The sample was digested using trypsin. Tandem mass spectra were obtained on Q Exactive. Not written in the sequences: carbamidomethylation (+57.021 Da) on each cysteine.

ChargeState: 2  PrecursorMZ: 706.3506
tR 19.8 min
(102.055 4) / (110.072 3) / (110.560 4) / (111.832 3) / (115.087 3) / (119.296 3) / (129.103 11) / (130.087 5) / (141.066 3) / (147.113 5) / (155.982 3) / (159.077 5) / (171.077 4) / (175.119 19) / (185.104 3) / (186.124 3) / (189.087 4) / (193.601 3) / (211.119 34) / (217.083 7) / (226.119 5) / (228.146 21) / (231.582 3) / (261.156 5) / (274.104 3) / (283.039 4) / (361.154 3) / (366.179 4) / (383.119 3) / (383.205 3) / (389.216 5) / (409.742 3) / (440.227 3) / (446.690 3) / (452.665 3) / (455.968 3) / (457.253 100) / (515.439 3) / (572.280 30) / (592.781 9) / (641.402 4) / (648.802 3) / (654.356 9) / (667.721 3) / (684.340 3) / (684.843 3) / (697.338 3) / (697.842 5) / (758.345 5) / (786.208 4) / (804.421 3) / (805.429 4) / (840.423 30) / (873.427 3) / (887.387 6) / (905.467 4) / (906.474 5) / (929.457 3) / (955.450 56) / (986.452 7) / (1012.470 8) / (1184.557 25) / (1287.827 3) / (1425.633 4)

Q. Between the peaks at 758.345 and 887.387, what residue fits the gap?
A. Here the gap is 129.042, a match for glutamate (E) with its residue mass of 129.043.

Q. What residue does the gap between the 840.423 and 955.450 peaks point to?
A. The spacing of 115.027 matches aspartate (D), whose residue mass is 115.027.

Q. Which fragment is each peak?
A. 457.253 y4+, 955.450 b9+, 211.119 b2-NH3+, 840.423 b8+, 572.280 y5+, 1184.557 y11+, 228.146 b2+, 175.119 y1+, 592.781 y11++, 654.356 b6+, 1012.470 b10+, 986.452 y9+, 887.387 y8+, 226.119 int PQ, 697.842 p-NH3++, 758.345 y7+, 102.055 Imm-E, 383.205 y3-NH3+, 440.227 y4-NH3+

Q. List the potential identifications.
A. ARPTVEADDGPQR
Estimated probability: 99%
Close rivals: none close

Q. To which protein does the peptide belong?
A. Eukaryotic translation initiation factor 4B (EIF4B, A0A671XHA2), residues 207 to 219.